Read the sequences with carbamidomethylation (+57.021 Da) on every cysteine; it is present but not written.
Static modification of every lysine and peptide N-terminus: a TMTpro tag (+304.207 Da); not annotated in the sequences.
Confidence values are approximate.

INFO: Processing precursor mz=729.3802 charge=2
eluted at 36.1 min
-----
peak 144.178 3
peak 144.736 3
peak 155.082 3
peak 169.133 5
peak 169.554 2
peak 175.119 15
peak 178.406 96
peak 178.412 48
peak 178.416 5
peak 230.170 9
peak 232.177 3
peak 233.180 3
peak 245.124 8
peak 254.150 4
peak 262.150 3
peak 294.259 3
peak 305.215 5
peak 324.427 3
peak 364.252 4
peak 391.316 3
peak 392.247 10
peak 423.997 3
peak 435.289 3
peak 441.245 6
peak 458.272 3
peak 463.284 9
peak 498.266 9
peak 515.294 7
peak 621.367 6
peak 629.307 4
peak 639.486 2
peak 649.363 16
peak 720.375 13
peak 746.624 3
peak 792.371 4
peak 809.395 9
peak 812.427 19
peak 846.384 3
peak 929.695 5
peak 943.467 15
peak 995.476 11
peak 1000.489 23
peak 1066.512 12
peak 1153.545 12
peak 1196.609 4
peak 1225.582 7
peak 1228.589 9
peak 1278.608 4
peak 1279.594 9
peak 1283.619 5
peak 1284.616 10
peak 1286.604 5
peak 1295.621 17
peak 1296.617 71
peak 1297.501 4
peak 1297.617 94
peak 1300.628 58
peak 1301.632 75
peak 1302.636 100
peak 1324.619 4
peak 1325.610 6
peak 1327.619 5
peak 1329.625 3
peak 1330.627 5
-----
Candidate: SAWYMGPVSR - 0.99
Formula: C60[13C]7H101N15[15N]2O17S
Error: +0.1 ppm
Matched intensity: 24%
Bonds covered: 8 of 9
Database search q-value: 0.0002
Source protein: Crk-like protein (CRKL, P46109)
Position in protein: 12-21
Organism: Homo sapiens
Precursor neutral mass: 1456.746 Da
Interpreted peaks:
175.119 → y_1
262.150 → y_2
458.272 → y_4
515.294 → y_5
809.395 → y_7
995.476 → y_8
1066.512 → y_9
392.247 → b_1
463.284 → b_2
649.363 → b_3
812.427 → b_4
943.467 → b_5
1000.489 → b_6
1196.609 → b_8
245.124 → y_2-NH3
441.245 → y_4-NH3
498.266 → y_5-NH3
629.307 → y_6-NH3
792.371 → y_7-NH3
364.252 → a_1
435.289 → a_2
621.367 → a_3
720.375 → prec-H2O(2+)
254.150 → GPV internal
305.215 → whole tag

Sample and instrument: The sample originates from Homo sapiens. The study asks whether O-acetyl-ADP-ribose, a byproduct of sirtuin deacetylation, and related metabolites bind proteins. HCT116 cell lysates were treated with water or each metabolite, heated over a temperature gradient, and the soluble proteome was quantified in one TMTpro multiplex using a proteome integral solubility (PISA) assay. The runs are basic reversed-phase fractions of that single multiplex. Sample conditions: strain: HCT116; material: cell lysate; extract: soluble fraction after 48-58 °C heat gradient; multiplexed treatments: water control, O-acetyl-ADP-ribose, ADP-ribose, nicotinamide, NAD, AMP (1 mM each). Enzyme used for proteolysis: trypsin. The instrument in this experiment was Orbitrap Fusion Lumos; ions were fragmented by HCD.